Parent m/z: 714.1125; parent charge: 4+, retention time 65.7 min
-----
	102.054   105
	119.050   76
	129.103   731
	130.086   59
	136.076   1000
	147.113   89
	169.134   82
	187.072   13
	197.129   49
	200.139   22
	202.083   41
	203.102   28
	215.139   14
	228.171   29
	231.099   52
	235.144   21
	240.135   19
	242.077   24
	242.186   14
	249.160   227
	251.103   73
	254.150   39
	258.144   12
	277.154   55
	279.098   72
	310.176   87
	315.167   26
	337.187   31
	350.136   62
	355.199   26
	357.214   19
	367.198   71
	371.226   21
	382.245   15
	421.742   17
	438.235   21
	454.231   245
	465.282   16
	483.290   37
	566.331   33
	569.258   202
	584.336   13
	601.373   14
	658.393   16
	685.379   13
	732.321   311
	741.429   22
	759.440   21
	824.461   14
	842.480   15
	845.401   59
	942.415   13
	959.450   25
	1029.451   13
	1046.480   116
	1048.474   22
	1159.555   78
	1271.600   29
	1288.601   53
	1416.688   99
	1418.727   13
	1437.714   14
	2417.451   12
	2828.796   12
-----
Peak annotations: y1 +K 147.113, y2 +Y 310.176, y3 +G 367.198, y4 +S 454.231, y5 +D 569.258, y6 +Y 732.321, y7 +L 845.401, y8 +N 959.450, y9 +S 1046.480, y10 +I 1159.555, y11 +E 1288.601, y12 +K 1416.688, b2 +YL 277.154, b5 +KPV 601.373, b6 +G 658.393, b7 +T 759.440, b13 1437.714, y1-H2O 129.103, y1-NH3 130.086, y8-NH3 942.415, y9-NH3 1029.451, b5-NH3 584.336, b7-H2O 741.429, b8-H2O 842.480, b8-H2O++ 421.742, a2 249.160, PV-CO internal 169.134, AD internal 187.072, PV internal 197.129, SN internal 202.083, TT internal 203.102, VK internal 228.171, TE internal 231.099, KE-H2O internal 240.135, LK internal 242.186, DY-CO internal 251.103, PVG internal 254.150, KE internal 258.144, DY internal 279.098, ISN internal 315.167, ADY internal 350.136, PVGT internal 355.199, VKE internal 357.214, KEI internal 371.226, KPVG internal 382.245, immonium E 102.054, immonium Y 136.076
Possible sequences:
#1 YLKPVGTTEADYVKEISNLYDSGYK: confident, 99%
PTMs: none; Elemental formula: C130H197N29O43; Precursor error: +3.1 ppm; Matched intensity: 92%; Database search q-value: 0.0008; Protein: ABC transporter substrate-binding protein PnrA-like domain-containing protein (HMPREF9195_00118, A0AA87THL6); Neutral mass: 2852.421 Da; Stretches of unproven order: Y1-L2, K3-V5, T8-V13

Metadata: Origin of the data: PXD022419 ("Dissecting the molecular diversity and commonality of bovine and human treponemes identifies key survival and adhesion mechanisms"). Experimental condition: material: cell pellet. Cleaved with trypsin. The mass spectrometer was Q Exactive.